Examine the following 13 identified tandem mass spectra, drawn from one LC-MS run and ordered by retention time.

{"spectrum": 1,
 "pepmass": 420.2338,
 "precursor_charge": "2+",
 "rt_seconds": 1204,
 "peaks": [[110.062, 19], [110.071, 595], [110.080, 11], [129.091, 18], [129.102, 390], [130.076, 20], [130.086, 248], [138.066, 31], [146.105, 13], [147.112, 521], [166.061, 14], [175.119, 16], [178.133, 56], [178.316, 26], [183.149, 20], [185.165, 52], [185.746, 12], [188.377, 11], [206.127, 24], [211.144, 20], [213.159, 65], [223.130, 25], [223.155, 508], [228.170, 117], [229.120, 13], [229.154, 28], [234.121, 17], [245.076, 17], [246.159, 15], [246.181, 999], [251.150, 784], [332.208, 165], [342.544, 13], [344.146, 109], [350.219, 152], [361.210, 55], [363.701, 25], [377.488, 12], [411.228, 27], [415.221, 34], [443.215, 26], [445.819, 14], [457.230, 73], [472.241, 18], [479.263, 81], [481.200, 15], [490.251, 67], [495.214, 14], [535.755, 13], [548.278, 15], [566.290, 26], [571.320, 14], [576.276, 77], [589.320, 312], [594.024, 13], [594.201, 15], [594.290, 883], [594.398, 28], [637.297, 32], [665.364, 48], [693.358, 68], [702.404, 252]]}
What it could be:
1) HLVEDVK, secure
Backbone bonds with an ion: 6 of 6
Residues whose order the peaks leave open: none
Assigned peaks:
| m/z | ion |
|---|---|
| 110.071 | Imm-H |
| 129.102 | y1-H2O |
| 130.086 | y1-NH3 |
| 147.112 | y1 |
| 185.165 | int. LV-CO |
| 213.159 | int. LV |
| 223.155 | a2 |
| 228.170 | y2-H2O |
| 229.120 | int. VE |
| 229.154 | y2-NH3 |
| 245.076 | int. ED |
| 246.181 | y2 |
| 251.150 | b2 |
| 332.208 | b3-H2O |
| 344.146 | int. VED |
| 350.219 | b3 |
| 361.210 | y3 |
| 411.228 | p-H2O++ |
| 443.215 | int. VEDV |
| 457.230 | int. LVED |
| 472.241 | y4-H2O |
| 479.263 | b4 |
| 490.251 | y4 |
| 566.290 | a5 |
| 576.276 | b5-H2O |
| 589.320 | y5 |
| 594.290 | b5 |
| 665.364 | a6 |
| 693.358 | b6 |
| 702.404 | y6 |

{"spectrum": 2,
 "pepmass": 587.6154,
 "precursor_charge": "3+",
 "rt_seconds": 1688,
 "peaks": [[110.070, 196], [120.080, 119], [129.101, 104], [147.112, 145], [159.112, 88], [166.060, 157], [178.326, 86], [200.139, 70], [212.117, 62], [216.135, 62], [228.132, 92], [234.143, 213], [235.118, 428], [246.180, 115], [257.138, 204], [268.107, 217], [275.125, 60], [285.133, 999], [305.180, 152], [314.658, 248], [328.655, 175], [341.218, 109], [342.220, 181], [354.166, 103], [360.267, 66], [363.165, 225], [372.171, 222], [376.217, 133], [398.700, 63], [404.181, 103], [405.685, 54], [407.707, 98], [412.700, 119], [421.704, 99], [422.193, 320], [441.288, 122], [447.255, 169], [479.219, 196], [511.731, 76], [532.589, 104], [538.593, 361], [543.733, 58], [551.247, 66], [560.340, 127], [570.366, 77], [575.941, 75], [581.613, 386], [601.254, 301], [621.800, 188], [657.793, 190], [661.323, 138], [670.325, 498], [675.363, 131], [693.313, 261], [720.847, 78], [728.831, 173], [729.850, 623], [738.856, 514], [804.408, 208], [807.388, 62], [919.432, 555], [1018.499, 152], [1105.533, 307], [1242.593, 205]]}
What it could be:
1) FHHPHSVDEDLAAASK, secure
Backbone bonds with an ion: 15 of 15
Residues whose order the peaks leave open: none
Assigned peaks:
| m/z | ion |
|---|---|
| 110.070 | Imm-H |
| 120.080 | Imm-F |
| 129.101 | y1-H2O |
| 147.112 | y1 |
| 216.135 | y2-H2O |
| 234.143 | y2 |
| 235.118 | int. HP |
| 257.138 | a2 |
| 275.125 | int. HH |
| 285.133 | b2 |
| 305.180 | y3 |
| 328.655 | b5++ |
| 363.165 | b6-H2O++ |
| 372.171 | b6++ |
| 376.217 | y4 |
| 404.181 | b3-H2O |
| 412.700 | b7-H2O++ |
| 421.704 | b7++ |
| 422.193 | b3 |
| 447.255 | y5 |
| 479.219 | b8++ |
| 538.593 | y15+++ |
| 543.733 | b9++ |
| 560.340 | y6 |
| 581.613 | p-H2O+++ |
| 601.254 | b10++ |
| 621.800 | y12++ |
| 657.793 | b11++ |
| 661.323 | y13-H2O++ |
| 670.325 | y13++ |
| 675.363 | y7 |
| 693.313 | b12++ |
| 728.831 | b13++ |
| 729.850 | y14-H2O++ |
| 738.856 | y14++ |
| 804.408 | y8 |
| 807.388 | y15++ |
| 919.432 | y9 |
| 1018.499 | y10 |
| 1105.533 | y11 |
| 1242.593 | y12 |

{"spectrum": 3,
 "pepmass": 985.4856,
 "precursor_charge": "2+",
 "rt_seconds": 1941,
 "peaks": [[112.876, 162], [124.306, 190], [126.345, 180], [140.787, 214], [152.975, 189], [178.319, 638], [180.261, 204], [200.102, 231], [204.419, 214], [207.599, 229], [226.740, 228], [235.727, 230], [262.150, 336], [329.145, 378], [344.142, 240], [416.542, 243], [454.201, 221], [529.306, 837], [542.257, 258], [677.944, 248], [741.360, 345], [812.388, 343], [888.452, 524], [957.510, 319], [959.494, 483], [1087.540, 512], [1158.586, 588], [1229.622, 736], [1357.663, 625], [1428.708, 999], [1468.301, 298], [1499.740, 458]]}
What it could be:
1) AQEAAAAQAAQASSNAPAVSR, secure
Backbone bonds with an ion: 12 of 20
Residues whose order the peaks leave open: A1-Q2, S13-A16, P17-V19, S20-R21
Assigned peaks:
| m/z | ion |
|---|---|
| 200.102 | b2 |
| 262.150 | y2 |
| 329.145 | b3 |
| 454.201 | b5-NH3 |
| 529.306 | y5 |
| 542.257 | b6 |
| 741.360 | b8 |
| 812.388 | b9 |
| 888.452 | y9 |
| 959.494 | y10 |
| 1087.540 | y11 |
| 1158.586 | y12 |
| 1229.622 | y13 |
| 1357.663 | y14 |
| 1428.708 | y15 |
| 1499.740 | y16 |

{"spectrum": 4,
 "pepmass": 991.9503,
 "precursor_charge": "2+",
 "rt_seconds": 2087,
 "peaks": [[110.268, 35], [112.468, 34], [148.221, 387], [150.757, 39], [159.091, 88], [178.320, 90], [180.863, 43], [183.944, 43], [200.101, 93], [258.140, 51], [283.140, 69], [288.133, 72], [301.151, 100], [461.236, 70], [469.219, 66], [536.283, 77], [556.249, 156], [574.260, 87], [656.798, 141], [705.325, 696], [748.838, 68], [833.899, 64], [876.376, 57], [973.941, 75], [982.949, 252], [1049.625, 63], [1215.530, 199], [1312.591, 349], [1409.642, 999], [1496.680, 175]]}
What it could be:
1) QATWSPPPGNAHYDDAQK, probable
Backbone bonds with an ion: 8 of 17
Residues whose order the peaks leave open: Q1-A2, P8-A11, H12-D14, D15-K18
Assigned peaks:
| m/z | ion |
|---|---|
| 159.091 | Imm-W |
| 200.101 | b2 |
| 283.140 | b3-H2O |
| 288.133 | int. TW |
| 301.151 | b3 |
| 461.236 | y4 |
| 469.219 | b4-H2O |
| 556.249 | b5-H2O |
| 574.260 | b5 |
| 656.798 | y12++ |
| 705.325 | y13++ |
| 748.838 | y14++ |
| 876.376 | y7 |
| 982.949 | p-H2O++ |
| 1215.530 | y11 |
| 1312.591 | y12 |
| 1409.642 | y13 |
| 1496.680 | y14 |

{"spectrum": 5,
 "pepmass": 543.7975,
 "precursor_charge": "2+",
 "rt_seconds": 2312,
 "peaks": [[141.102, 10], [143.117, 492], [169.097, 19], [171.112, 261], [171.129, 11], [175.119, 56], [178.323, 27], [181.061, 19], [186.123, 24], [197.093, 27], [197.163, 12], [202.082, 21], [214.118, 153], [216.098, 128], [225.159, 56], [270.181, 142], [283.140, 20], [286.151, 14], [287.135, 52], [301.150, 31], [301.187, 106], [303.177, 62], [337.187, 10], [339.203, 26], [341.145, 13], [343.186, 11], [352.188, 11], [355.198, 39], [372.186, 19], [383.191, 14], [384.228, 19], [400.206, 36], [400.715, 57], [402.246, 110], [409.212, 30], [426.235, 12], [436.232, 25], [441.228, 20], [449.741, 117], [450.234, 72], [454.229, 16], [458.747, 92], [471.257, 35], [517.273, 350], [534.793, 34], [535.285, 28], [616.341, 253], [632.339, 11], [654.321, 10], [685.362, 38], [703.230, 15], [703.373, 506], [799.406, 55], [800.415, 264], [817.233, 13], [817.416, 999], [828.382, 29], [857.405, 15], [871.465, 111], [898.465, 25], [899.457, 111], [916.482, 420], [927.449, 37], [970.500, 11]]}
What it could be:
1) GIVNSVDVQR, secure
Backbone bonds with an ion: 8 of 9
Residues whose order the peaks leave open: G1-I2
Assigned peaks:
| m/z | ion |
|---|---|
| 143.117 | a2 |
| 171.112 | b2 |
| 175.119 | y1 |
| 186.123 | int. VN-CO |
| 202.082 | int. NS |
| 214.118 | int. VN |
| 270.181 | b3 |
| 283.140 | int. VNS-H2O |
| 286.151 | y2-NH3 |
| 301.150 | int. VNS |
| 303.177 | y2 |
| 343.186 | y6-H2O++ |
| 352.188 | y6++ |
| 384.228 | b4 |
| 400.206 | y7-H2O++ |
| 402.246 | y3 |
| 409.212 | y7++ |
| 449.741 | y8-H2O++ |
| 450.234 | y8-NH3++ |
| 454.229 | b5-NH3 |
| 458.747 | y8++ |
| 471.257 | b5 |
| 517.273 | y4 |
| 534.793 | p-H2O++ |
| 535.285 | p-NH3++ |
| 616.341 | y5 |
| 703.373 | y6 |
| 799.406 | y7-H2O |
| 817.416 | y7 |
| 899.457 | y8-NH3 |
| 916.482 | y8 |

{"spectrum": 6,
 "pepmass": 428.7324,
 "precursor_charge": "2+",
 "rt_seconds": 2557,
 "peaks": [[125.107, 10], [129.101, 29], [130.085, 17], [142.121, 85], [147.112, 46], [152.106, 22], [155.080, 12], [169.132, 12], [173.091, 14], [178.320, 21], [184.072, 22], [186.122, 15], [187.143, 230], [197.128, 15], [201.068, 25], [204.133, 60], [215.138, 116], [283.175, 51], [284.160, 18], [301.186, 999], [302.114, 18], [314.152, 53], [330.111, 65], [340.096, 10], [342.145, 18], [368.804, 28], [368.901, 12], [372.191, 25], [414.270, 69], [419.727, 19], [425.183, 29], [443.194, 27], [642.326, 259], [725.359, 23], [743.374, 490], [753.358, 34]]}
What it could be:
1) ITC(nem)IPGK, secure
Backbone bonds with an ion: 6 of 6
Residues whose order the peaks leave open: none
Assigned peaks:
| m/z | ion |
|---|---|
| 129.101 | y1-H2O |
| 130.085 | y1-NH3 |
| 147.112 | y1 |
| 155.080 | int. PG |
| 186.122 | y2-H2O |
| 187.143 | a2 |
| 197.128 | b2-H2O |
| 204.133 | y2 |
| 215.138 | b2 |
| 283.175 | y3-H2O |
| 284.160 | y3-NH3 |
| 301.186 | y3 |
| 302.114 | int. TC(nem)-CO |
| 314.152 | int. C(nem)I-CO |
| 330.111 | int. TC(nem) |
| 342.145 | int. C(nem)I |
| 372.191 | y6++ |
| 414.270 | y4 |
| 419.727 | p-H2O++ |
| 425.183 | b3-H2O |
| 443.194 | b3 |
| 642.326 | y5 |
| 725.359 | y6-H2O |
| 743.374 | y6 |

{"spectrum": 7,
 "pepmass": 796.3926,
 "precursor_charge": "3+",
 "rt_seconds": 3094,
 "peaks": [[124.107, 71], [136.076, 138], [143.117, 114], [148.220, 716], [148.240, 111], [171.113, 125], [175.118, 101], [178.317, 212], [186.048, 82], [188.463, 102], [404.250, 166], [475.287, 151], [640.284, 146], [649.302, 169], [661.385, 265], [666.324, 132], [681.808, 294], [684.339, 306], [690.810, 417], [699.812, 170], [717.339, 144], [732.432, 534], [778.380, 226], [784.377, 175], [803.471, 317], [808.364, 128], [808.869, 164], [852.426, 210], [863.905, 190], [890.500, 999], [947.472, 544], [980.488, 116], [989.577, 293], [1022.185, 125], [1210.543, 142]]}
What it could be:
1) RPAEETPAGADDSTVSAASVAGLSK, probable
Backbone bonds with an ion: 12 of 24
Residues whose order the peaks leave open: R1-T6, P7-A8, G9-A10, S19-V20, G22-K25
Assigned peaks:
| m/z | ion |
|---|---|
| 171.113 | int. VA |
| 404.250 | y4 |
| 475.287 | y5 |
| 640.284 | b13-H2O++ |
| 649.302 | b13++ |
| 661.385 | y7 |
| 666.324 | b6-H2O |
| 684.339 | b6 |
| 690.810 | b14-H2O++ |
| 699.812 | b14++ |
| 732.432 | y8 |
| 803.471 | y9 |
| 852.426 | b8 |
| 863.905 | b18++ |
| 890.500 | y10 |
| 980.488 | b10 |
| 989.577 | y11 |
| 1210.543 | b12 |

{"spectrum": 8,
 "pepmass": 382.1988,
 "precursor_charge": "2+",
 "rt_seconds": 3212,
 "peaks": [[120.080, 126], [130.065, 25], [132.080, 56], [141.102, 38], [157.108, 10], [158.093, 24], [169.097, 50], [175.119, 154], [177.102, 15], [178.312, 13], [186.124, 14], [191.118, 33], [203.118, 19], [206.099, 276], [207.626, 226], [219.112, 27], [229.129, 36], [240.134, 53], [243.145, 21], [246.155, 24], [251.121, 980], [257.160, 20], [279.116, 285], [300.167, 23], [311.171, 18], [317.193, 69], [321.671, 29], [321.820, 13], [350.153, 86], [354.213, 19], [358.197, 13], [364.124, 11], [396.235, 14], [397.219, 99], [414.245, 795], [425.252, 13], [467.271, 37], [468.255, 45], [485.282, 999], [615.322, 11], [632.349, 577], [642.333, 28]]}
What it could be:
1) MFAPAAR, secure
Backbone bonds with an ion: 6 of 6
Residues whose order the peaks leave open: none
Assigned peaks:
| m/z | ion |
|---|---|
| 120.080 | Imm-F |
| 141.102 | int. AP-CO |
| 157.108 | y1-H2O |
| 158.093 | y1-NH3 |
| 169.097 | int. AP |
| 175.119 | y1 |
| 191.118 | int. FA-CO |
| 207.626 | y4++ |
| 219.112 | int. FA |
| 229.129 | y2-NH3 |
| 240.134 | int. APA |
| 243.145 | y5++ |
| 246.155 | y2 |
| 251.121 | a2 |
| 279.116 | b2 |
| 300.167 | y3-NH3 |
| 311.171 | int. APAA |
| 317.193 | y3 |
| 350.153 | b3 |
| 396.235 | y4-H2O |
| 397.219 | y4-NH3 |
| 414.245 | y4 |
| 468.255 | y5-NH3 |
| 485.282 | y5 |
| 615.322 | y6-NH3 |
| 632.349 | y6 |

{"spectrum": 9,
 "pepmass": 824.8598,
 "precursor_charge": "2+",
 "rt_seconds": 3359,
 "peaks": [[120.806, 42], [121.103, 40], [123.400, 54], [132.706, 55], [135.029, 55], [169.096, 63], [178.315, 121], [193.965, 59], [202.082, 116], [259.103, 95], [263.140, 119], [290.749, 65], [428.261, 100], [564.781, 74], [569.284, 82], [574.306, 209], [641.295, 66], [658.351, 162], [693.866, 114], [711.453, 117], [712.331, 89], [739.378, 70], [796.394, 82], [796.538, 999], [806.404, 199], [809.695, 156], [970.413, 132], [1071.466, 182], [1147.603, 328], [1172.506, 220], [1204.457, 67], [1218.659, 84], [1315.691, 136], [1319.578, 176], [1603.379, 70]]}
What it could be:
1) NSGAFTTEEAAEYMK, secure
Backbone bonds with an ion: 8 of 14
Residues whose order the peaks leave open: N1-S2, A11-K15
Assigned peaks:
| m/z | ion |
|---|---|
| 202.082 | b2 |
| 259.103 | b3 |
| 641.295 | y5 |
| 712.331 | y6 |
| 970.413 | y8 |
| 1071.466 | y9 |
| 1172.506 | y10 |
| 1319.578 | y11 |

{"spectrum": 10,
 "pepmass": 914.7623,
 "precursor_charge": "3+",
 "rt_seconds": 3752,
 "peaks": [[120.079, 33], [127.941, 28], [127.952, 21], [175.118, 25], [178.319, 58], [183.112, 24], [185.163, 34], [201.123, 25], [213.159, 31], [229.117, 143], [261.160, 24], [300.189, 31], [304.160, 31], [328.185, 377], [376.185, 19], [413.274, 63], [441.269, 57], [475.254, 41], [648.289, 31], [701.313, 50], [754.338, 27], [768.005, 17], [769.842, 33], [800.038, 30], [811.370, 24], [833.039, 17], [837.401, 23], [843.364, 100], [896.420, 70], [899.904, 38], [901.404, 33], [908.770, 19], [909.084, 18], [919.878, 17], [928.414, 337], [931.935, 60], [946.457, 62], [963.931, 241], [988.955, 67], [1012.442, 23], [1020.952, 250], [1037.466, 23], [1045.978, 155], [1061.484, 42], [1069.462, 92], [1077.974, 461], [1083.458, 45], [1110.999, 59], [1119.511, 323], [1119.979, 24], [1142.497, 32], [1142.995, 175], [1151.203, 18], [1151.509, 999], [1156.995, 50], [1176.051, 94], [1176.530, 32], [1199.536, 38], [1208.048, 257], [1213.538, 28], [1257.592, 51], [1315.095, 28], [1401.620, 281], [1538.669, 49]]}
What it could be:
1) LDVIFNNAGIM(ox)HPQDDNALNTEER, secure
Backbone bonds with an ion: 17 of 23
Residues whose order the peaks leave open: P13-D15, N17-L19, N20-E22
Assigned peaks:
| m/z | ion |
|---|---|
| 120.079 | Imm-F |
| 175.118 | y1 |
| 185.163 | int. VI-CO |
| 201.123 | a2 |
| 213.159 | int. VI |
| 229.117 | b2 |
| 261.160 | int. IF |
| 300.189 | a3 |
| 304.160 | y2 |
| 328.185 | b3 |
| 413.274 | a4 |
| 441.269 | b4 |
| 475.254 | int. DVIF |
| 648.289 | y5 |
| 701.313 | y12++ |
| 769.842 | y13++ |
| 843.364 | y14++ |
| 896.420 | y16-CH4SO++ |
| 899.904 | y15++ |
| 909.084 | p-NH3+++ |
| 928.414 | y16++ |
| 931.935 | y17-CH4SO++ |
| 946.457 | y8 |
| 963.931 | y17++ |
| 988.955 | y18-CH4SO++ |
| 1012.442 | y18-NH3++ |
| 1020.952 | y18++ |
| 1045.978 | y19-CH4SO++ |
| 1061.484 | y9 |
| 1069.462 | y19-NH3++ |
| 1077.974 | y19++ |
| 1119.511 | y20-CH4SO++ |
| 1142.497 | y20-H2O++ |
| 1142.995 | y20-NH3++ |
| 1151.509 | y20++ |
| 1176.051 | y21-CH4SO++ |
| 1199.536 | y21-NH3++ |
| 1208.048 | y21++ |
| 1257.592 | y22++ |
| 1315.095 | y23++ |
| 1401.620 | y12 |
| 1538.669 | y13 |

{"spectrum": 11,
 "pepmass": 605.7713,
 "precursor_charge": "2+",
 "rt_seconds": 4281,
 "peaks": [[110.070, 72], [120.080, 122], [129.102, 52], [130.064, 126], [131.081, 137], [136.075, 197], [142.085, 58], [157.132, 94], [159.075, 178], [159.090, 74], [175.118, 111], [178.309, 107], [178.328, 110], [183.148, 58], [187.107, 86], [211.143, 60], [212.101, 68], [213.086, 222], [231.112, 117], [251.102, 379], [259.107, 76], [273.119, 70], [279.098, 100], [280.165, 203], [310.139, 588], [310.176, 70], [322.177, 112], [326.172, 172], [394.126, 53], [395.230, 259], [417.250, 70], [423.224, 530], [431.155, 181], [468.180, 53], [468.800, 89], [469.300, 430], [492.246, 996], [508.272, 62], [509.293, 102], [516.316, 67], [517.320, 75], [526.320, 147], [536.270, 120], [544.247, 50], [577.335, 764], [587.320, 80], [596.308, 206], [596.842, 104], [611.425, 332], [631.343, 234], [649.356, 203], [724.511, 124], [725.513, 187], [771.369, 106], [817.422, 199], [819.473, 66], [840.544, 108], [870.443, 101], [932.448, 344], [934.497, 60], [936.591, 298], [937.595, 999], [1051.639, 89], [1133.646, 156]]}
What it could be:
1) DYDWDVLER, secure
Backbone bonds with an ion: 6 of 8
Residues whose order the peaks leave open: D1-Y2, L7-E8
Assigned peaks:
| m/z | ion |
|---|---|
| 136.075 | Imm-Y |
| 159.090 | Imm-W |
| 175.118 | y1 |
| 251.102 | a2 |
| 279.098 | b2 |
| 394.126 | b3 |
| 417.250 | y3 |
| 516.316 | y4 |
| 631.343 | y5 |
| 817.422 | y6 |
| 932.448 | y7 |
Another precursor seems to contribute: SANPDLPILIR, charge 2, m/z 604.85; its peaks: b2 159.075, b3 273.119, y5 611.425, y6 724.511, y8 936.591

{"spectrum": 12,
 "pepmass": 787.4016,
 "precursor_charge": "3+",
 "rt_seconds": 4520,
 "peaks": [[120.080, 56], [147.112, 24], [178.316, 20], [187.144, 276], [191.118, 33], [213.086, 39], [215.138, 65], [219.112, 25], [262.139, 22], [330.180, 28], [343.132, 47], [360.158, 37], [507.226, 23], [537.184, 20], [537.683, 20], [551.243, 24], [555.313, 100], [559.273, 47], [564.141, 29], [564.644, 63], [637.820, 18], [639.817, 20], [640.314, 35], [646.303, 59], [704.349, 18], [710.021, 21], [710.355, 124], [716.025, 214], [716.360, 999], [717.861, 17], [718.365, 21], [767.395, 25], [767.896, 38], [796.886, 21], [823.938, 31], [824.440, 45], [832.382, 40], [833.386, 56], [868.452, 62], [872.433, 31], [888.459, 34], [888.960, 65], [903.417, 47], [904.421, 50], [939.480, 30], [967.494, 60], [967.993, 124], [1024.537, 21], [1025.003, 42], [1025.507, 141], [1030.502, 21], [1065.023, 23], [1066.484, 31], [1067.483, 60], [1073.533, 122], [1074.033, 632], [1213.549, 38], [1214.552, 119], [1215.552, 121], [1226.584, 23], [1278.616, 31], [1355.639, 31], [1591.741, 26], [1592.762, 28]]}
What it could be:
1) TLPDGTEIVRPPPDWMPPVDK, secure
Backbone bonds with an ion: 12 of 20
Residues whose order the peaks leave open: T1-L2, G5-T6, P11-D14, W15-M16, P17-V19
Assigned peaks:
| m/z | ion |
|---|---|
| 147.112 | y1 |
| 187.144 | a2 |
| 215.138 | b2 |
| 262.139 | y2 |
| 555.313 | y5 |
| 639.817 | y11++ |
| 716.025 | y19+++ |
| 717.861 | y12++ |
| 718.365 | y12++ isotope |
| 767.395 | y13++ |
| 767.896 | y13++ isotope |
| 823.938 | y14++ |
| 824.440 | y14++ isotope |
| 872.433 | y7 |
| 888.459 | y15++ |
| 888.960 | y15++ isotope |
| 967.494 | y17++ |
| 967.993 | y17++ isotope |
| 1025.003 | y18++ |
| 1065.023 | y19-NH3++ |
| 1067.483 | y9-NH3 |
| 1073.533 | y19++ |
| 1278.616 | y11 |

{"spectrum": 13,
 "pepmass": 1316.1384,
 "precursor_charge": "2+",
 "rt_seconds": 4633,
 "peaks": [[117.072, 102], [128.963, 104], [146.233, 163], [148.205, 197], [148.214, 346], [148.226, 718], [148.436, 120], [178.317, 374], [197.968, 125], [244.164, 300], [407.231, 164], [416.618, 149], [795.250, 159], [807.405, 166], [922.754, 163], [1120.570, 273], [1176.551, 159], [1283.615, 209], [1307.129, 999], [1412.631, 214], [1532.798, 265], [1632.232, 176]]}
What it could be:
1) EQNFSDLQHAIEVGQQATDLYPK, probable
Backbone bonds with an ion: 6 of 22
Residues whose order the peaks leave open: E1-H9, A10-I11, G14-L20, P22-K23
Assigned peaks:
| m/z | ion |
|---|---|
| 244.164 | y2 |
| 407.231 | y3 |
| 1120.570 | y10 |
| 1283.615 | b11 |
| 1307.129 | p-H2O++ |
| 1412.631 | b12 |
| 1532.798 | y14 |

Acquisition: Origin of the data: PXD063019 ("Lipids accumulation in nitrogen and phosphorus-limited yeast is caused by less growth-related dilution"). Organisms in this study: Yarrowia lipolytica and Rhodotorula toruloides. Experimental condition: strain: IFO0880; material: cells; method: label-free data-dependent acquisition, Orbitrap Fusion Lumos. Digestion enzyme: trypsin. Fragmentation: HCD.